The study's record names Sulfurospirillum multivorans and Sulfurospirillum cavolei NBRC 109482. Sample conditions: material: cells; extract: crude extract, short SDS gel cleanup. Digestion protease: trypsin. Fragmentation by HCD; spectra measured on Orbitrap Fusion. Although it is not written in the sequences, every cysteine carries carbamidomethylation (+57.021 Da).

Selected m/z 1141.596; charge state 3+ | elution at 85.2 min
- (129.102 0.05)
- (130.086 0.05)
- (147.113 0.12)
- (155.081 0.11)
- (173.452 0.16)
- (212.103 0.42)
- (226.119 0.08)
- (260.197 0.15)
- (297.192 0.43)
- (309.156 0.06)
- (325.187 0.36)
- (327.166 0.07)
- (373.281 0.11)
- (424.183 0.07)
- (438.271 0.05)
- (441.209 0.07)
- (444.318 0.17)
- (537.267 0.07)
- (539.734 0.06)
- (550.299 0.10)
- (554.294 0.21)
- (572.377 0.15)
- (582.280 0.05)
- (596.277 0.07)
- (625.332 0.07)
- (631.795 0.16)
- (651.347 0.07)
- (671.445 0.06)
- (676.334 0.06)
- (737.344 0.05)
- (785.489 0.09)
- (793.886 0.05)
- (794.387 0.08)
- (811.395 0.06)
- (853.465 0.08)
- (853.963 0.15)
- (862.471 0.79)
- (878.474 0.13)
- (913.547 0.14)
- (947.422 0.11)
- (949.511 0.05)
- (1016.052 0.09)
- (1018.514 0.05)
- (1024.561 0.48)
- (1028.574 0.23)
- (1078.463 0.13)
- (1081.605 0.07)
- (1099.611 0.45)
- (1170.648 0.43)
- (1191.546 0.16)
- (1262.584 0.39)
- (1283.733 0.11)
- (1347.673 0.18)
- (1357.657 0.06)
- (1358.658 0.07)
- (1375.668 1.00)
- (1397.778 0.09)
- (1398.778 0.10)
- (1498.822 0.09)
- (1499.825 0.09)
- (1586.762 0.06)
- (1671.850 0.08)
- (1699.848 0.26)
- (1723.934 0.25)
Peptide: ELDGNRFDMIALPGGLPGATNLAADQNVQALLK, confident
Theoretical neutral mass: 3421.7664 Da
Matched intensity: 85%
Cleavages seen: 21 of 32
Organism: Sulfurospirillum multivorans
Residues whose order the peaks leave open: E1-D8, P13-G15, P17-A19
Peak annotations: y1-H2O (129.102); y1-NH3 (130.086); y1 (147.113); PG internal (155.081); PGG internal (212.103); PGA internal (226.119); y2 (260.197); LPGG internal (325.187); PGAT internal (327.166); y3 (373.281); PGATN internal (441.209); y4 (444.318); b9++ (539.734); PGATNL internal (554.294); y5 (572.377); b10++ (596.277); b11++ (631.795); y6 (671.445); y7 (785.489); b15++ (793.886); b15++ iso1 (794.387); y17-H2O++ (853.465); y17-NH3++ (853.963); y17++ (862.471); y8 (913.547); b8 (947.422); y21-NH3++ (1016.052); y21++ (1024.561); y9 (1028.574); b9 (1078.463); y10-H2O (1081.605); y10 (1099.611); y11 (1170.648); b10 (1191.546); b11 (1262.584); y12 (1283.733); a12 (1347.673); b12-H2O (1357.657); b12-H2O iso1 (1358.658); b12 (1375.668); y13 (1397.778); y13 iso1 (1398.778); y14 (1498.822); y14 iso1 (1499.825); b15 (1586.762); a16 (1671.850); b16 (1699.848); y17 (1723.934)